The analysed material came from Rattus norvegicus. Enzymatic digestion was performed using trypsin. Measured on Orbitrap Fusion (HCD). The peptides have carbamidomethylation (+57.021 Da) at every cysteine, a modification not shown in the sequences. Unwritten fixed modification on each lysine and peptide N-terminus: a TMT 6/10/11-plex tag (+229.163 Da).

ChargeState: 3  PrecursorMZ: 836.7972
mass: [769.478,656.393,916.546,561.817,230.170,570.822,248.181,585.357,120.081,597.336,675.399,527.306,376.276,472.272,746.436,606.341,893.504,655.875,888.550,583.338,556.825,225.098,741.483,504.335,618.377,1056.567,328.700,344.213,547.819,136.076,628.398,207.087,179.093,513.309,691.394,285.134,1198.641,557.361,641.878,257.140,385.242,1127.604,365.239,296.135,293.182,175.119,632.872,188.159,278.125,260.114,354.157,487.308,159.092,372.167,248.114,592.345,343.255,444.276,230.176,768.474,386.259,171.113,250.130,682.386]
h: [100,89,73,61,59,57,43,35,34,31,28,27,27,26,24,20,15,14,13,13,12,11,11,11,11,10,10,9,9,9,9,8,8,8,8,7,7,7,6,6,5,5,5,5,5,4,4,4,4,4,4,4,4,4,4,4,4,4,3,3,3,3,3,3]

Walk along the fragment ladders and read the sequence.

Precursor: m/z 836.7972; charge: 3+; neutral mass: 2507.370 Da.

We read the y series from the C-terminus, starting from water plus a proton (19.018):
y1 376.276: +357.258 = K(+229.16)
y2 504.335: +128.059 = Q
y3 618.377: +114.042 = N
y4 675.399: +57.022 = G
y5 746.436: +71.037 = A
y6 893.504: +147.068 = F
y7 1056.567: +163.063 = Y
y8 1127.604: +71.037 = A
y9 1198.641: +71.037 = A
Step from the final y ion to the whole peptide (MH+): 1309.74 = an unresolved gap

Start at 1.007 (a proton) and follow the b series from the N-terminus:
b1 344.213: +343.206 = N with the terminal +229.16
b2 472.272: +128.059 = Q
b3 585.357: +113.085 = L/I
b4 656.393: +71.036 = A
b5 769.478: +113.085 = L/I
b6 916.546: +147.068 = F

Given the precursor mass, the b ion at 916.546 and the y ion at 1198.641 break bonds that are 394.20 apart: an unresolved gap

These singly charged ions give only part of the sequence: NQLALF<gap 394.20>AAYFAGNQK. Leu and Ile weigh the same, so both are written L.

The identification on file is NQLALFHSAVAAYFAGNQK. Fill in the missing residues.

394.20 Da is HSAV, whose residues add up to 394.196.
Peptide mass: 2507.369 Da (calculated).

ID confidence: 99%
Assignments: 376.276 y1, 504.335 y2, 618.377 y3, 675.399 y4, 746.436 y5, 893.504 y6, 1056.567 y7, 1127.604 y8, 1198.641 y9, 344.213 b1, 472.272 b2, 585.357 b3, 656.393 b4, 769.478 b5, 916.546 b6, 527.306 b7 2+, 570.822 b8 2+, 606.341 b9 2+, 655.875 b10 2+, 691.394 b11 2+, 487.308 y2-NH3, 561.817 b8-H2O 2+, 597.336 b9-H2O 2+, 682.386 b11-H2O 2+, 444.276 a2, 557.361 a3, 628.398 a4, 741.483 a5, 888.550 a6, 171.113 internal AV, 207.087 internal HS-H2O, 225.098 internal HS, 257.140 internal FH-CO, 278.125 internal HSA-H2O, 285.134 internal FH, 296.135 internal HSA, 354.157 internal FHS-H2O, 372.167 internal FHS, 120.081 Imm-F, 136.076 Imm-Y, 230.170 cleaved tag